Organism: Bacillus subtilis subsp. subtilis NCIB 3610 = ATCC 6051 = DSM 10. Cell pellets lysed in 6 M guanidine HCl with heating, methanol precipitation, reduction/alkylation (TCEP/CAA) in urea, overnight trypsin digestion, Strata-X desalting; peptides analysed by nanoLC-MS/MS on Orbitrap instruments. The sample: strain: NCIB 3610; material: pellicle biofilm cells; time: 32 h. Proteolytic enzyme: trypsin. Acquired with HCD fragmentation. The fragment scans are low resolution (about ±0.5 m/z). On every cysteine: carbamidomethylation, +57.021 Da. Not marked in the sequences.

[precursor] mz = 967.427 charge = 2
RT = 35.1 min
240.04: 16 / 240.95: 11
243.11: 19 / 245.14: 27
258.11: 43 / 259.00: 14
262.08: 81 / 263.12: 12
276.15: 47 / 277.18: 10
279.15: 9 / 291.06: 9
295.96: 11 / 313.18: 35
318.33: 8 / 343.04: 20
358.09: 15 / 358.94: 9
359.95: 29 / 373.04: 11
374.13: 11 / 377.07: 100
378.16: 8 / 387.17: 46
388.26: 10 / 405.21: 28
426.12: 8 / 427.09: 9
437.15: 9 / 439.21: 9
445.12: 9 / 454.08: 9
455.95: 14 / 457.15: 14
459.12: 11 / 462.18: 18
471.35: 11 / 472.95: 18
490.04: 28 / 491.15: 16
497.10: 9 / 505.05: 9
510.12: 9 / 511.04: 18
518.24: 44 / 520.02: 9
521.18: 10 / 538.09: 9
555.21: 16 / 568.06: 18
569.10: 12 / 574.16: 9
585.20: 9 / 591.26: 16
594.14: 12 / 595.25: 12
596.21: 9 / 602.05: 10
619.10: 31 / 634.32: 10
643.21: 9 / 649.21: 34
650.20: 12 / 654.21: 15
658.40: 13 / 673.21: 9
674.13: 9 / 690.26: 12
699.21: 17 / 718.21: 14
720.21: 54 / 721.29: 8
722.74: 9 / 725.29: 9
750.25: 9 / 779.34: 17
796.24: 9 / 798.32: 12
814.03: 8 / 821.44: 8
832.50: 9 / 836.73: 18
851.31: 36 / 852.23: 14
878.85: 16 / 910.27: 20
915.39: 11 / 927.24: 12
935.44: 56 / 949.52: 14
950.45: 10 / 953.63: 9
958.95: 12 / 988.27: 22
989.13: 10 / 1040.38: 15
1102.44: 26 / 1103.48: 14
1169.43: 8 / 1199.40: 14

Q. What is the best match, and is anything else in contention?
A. NM[+15.9949]DLEVNNHMAMLEEK
Certainty: almost certain, 99%

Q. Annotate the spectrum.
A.
377.07 → b3
262.08 → b2
720.21 → y6
276.15 → y2
518.24 → y4
258.11 → y2-H2O
851.31 → y7
649.21 → y5
619.10 → b5
359.95 → b3-NH3
405.21 → y3
490.04 → b4
1102.44 → y9
988.27 → y8
462.18 → a4
472.95 → b4-NH3
591.26 → a5
1103.48 → y9 M+1
852.23 → y7 M+1
718.21 → b6
658.40 → y11++
650.20 → y5 M+1
690.26 → a6
989.13 → y8 M+1
602.05 → b5-NH3
721.29 → y6 M+1
378.16 → b3 M+1

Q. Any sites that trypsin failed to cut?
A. It has none.

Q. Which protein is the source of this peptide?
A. Translation initiation factor IF-2 (infB, P17889), residues 26 to 41.